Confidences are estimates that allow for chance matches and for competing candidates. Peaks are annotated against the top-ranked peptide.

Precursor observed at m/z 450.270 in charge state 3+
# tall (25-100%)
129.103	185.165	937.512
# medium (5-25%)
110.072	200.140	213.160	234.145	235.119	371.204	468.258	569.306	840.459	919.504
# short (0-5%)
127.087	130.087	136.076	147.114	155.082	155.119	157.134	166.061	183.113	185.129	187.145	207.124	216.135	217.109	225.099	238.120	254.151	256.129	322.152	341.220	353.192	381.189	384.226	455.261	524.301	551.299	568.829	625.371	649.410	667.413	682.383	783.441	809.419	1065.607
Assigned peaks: 129.10 (y(1)-H2O), 130.09 (y(1)-NH3), 136.08 (Y immonium), 147.11 (y(1)), 455.26 (y(8)^2), 524.30 (y(4)), 649.41 (b(6)-H2O), 667.41 (b(6)), 682.38 (y(6))
Leading candidate: KTLPRAGTYTIK [strong]
Modified residues: none; Elemental formula: C61H105N17O17; Monoisotopic mass: 1347.7874 Da; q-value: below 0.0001; Source protein: Probable biofilm-surface layer protein B (bslB, P39632); Residues: 120-131; Protein's organism: Bacillus subtilis

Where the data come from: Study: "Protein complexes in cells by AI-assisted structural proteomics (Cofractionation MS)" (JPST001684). The sample comes from Bacillus subtilis subsp. subtilis str. 168. Sample conditions: strain: 168. Cleaved with trypsin. The instrument was Q Exactive.